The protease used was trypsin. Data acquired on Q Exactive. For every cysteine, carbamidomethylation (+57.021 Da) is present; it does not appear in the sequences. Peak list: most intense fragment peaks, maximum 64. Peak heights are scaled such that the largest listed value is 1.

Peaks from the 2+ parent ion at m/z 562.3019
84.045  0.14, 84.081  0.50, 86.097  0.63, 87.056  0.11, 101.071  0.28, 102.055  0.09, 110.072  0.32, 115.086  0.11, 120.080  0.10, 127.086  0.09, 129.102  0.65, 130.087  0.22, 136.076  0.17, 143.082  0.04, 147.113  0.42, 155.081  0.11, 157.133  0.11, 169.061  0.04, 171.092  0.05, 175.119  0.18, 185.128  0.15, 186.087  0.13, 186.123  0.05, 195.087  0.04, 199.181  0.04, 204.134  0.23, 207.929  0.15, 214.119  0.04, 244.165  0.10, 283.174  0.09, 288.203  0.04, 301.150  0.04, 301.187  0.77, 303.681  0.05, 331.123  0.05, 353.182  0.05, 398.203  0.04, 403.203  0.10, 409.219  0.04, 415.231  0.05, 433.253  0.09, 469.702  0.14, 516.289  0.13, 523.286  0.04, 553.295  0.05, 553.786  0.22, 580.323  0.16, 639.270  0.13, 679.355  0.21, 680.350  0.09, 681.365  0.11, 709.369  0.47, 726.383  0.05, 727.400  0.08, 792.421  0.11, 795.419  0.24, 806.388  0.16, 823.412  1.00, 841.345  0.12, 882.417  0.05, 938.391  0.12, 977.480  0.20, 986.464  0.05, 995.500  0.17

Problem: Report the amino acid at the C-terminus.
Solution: K = lysine.

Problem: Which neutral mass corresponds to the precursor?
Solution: Mass (neutral) 1122.589 Da, computed as (m/z − 1.00728) × 2.

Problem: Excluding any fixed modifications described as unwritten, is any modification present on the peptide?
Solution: No modification to report.

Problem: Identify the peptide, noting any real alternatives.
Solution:
  RYLFENPGK [confident]

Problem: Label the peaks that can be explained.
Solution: 84.045 -> immonium E-H2O; 84.081 -> immonium K-NH3; 86.097 -> immonium L/I; 87.056 -> immonium N; 102.055 -> immonium E; 120.080 -> immonium F; 127.086 -> internal PG-CO; 129.102 -> y1-H2O+; 130.087 -> y1-NH3+; 136.076 -> immonium Y; 147.113 -> y1+; 155.081 -> internal PG; 186.123 -> y2-H2O+; 204.134 -> y2+; 283.174 -> y3-H2O+; 301.187 -> y3+; 398.203 -> y4-NH3+; 403.203 -> b6-H2O++; 415.231 -> y4+; 433.253 -> b3+; 553.295 -> parent-H2O++; 553.786 -> parent-NH3++; 580.323 -> b4+; 709.369 -> b5+; 795.419 -> a6+; 806.388 -> b6-NH3+; 823.412 -> b6+; 977.480 -> b8+

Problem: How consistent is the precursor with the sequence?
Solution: From the calculated m/z, 562.2984, an error of +6.3 ppm follows.

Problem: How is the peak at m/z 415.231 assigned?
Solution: For m/z 415.231, the assignment is y4+: the last 4 residues (NPGK), charge 1+.

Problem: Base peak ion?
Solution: You are looking at b6+ at m/z 823.412, which corresponds to the first 6 residues (RYLFEN), charge 1+.